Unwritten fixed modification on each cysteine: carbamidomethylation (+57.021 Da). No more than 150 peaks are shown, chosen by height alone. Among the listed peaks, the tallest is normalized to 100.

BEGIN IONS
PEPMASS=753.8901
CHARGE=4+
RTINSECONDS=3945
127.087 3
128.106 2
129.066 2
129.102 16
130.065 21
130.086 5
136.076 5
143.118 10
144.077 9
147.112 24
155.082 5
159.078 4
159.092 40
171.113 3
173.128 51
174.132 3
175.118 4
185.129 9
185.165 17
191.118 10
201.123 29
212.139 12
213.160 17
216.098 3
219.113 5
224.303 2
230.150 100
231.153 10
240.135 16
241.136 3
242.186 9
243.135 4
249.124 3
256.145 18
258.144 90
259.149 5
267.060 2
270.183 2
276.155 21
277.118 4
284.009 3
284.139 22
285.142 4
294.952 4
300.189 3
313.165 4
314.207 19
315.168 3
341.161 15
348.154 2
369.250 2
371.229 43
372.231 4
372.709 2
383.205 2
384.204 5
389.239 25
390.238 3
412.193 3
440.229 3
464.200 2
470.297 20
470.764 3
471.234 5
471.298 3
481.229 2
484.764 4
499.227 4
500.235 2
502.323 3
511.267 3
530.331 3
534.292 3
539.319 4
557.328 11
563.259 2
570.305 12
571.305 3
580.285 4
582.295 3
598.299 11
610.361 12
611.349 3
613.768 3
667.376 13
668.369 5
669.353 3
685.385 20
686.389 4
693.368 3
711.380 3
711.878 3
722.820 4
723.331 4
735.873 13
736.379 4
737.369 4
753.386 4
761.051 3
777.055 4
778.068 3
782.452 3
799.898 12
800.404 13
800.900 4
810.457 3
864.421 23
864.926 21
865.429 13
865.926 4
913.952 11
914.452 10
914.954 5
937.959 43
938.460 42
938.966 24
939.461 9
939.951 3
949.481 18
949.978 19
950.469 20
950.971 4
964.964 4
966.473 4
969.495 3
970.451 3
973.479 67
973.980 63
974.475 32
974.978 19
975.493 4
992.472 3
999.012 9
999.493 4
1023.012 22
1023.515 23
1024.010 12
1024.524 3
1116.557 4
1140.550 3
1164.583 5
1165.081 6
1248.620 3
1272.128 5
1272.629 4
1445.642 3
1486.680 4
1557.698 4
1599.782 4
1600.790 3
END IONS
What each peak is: none made
Possible peptides: none found
Observed mass: 3011.531 Da

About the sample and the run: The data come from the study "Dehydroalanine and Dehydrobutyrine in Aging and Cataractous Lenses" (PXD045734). Species sampled: Homo sapiens. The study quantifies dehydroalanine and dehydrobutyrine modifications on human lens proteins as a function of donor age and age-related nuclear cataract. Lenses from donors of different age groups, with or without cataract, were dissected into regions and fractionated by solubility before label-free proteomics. Sample details: material: lens fiber cells; extract: urea-insoluble fraction; lens region: outer nucleus. Enzyme: trypsin. Acquisition: HCD on Q Exactive.